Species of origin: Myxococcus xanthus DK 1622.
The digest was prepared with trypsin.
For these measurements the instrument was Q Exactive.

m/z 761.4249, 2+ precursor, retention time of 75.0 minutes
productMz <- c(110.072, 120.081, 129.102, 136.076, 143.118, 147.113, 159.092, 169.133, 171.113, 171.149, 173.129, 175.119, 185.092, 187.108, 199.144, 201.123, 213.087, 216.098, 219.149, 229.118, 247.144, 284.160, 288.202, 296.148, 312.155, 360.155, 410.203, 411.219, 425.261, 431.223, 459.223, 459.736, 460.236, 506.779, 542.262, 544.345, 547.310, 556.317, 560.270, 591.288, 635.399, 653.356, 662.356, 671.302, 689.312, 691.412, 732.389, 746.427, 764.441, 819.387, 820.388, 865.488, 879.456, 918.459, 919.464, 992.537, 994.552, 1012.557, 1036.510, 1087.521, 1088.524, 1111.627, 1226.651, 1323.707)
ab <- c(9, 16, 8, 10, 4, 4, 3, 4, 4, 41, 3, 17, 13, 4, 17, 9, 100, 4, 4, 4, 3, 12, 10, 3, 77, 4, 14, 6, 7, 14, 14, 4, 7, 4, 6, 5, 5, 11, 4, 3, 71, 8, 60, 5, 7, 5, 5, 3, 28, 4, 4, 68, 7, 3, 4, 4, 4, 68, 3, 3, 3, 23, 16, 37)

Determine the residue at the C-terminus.
R, that is, arginine.

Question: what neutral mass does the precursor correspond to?
M = (m/z − 1.00728) × 2 = 1520.835 Da.

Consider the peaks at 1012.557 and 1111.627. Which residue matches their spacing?
Between the peaks lies a gap of 99.070, matching valine (V), for which the residue mass is 99.068.

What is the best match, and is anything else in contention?
VVPDVFTEPLHLR
Estimated probability: 99%

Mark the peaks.
int(PD) 213.087
int(VPD) 312.155
y5 635.399
y8 1012.557
y7 865.488
y11²⁺ 662.356
a2 171.149
y11 1323.707
y6 764.441
y9 1111.627
b2 199.144
y1 175.119
y10 1226.651
Imm-F 120.081
int(PDVF) 459.223
int(PD-CO) 185.092
y9²⁺ 556.317
y2 288.202
Imm-H 110.072
y11-H2O²⁺ 653.356
y3 425.261
int(PDVFTE) 689.312
y9-H2O²⁺ 547.310
y8²⁺ 506.779
int(PDVFT) 560.270
y8-H2O 994.552
int(VF-CO) 219.149
int(VF) 247.144
y6-H2O 746.427

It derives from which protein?
Type I phosphodiesterase/nucleotide pyrophosphatase family protein (MXAN_4303, Q1D4E5), residues 132 to 144.

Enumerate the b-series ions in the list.
b2.

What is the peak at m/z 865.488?
m/z 865.488 is assigned as y7, that is, the last 7 residues (TEPLHLR), charge 1+.

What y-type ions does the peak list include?
y1, y2, y3, y5, y6, y7, y8, y9, y10 and y11.